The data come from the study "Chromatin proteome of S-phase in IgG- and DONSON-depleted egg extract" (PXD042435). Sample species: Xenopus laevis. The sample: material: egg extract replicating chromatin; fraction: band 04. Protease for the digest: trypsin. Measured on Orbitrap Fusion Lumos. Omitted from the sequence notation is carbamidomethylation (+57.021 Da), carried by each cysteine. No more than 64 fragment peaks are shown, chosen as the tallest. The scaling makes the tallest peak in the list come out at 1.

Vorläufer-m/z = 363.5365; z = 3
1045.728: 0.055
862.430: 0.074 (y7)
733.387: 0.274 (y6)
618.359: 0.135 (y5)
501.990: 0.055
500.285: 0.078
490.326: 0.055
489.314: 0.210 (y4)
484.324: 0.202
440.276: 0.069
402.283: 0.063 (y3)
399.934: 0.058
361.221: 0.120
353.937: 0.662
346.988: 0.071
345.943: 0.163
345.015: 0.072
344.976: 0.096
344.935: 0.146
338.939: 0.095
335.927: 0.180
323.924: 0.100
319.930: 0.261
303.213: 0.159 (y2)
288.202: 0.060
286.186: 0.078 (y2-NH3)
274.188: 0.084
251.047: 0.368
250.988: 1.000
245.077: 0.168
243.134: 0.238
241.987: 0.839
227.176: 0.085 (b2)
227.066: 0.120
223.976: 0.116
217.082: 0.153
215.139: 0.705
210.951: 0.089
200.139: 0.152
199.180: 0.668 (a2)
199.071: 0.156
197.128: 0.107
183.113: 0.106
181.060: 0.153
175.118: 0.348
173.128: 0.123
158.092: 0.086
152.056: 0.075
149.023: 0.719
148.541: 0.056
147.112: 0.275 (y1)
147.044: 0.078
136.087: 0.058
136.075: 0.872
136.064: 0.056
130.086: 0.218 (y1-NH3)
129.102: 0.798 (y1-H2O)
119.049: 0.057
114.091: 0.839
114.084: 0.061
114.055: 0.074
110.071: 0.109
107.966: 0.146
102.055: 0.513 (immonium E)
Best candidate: LLEDESVRK, probability 99%
Monoisotopic mass: 1087.5873 Da
Intensity explained: 25%
Backbone bonds with an ion: 7 of 8
Residues whose order the peaks leave open: none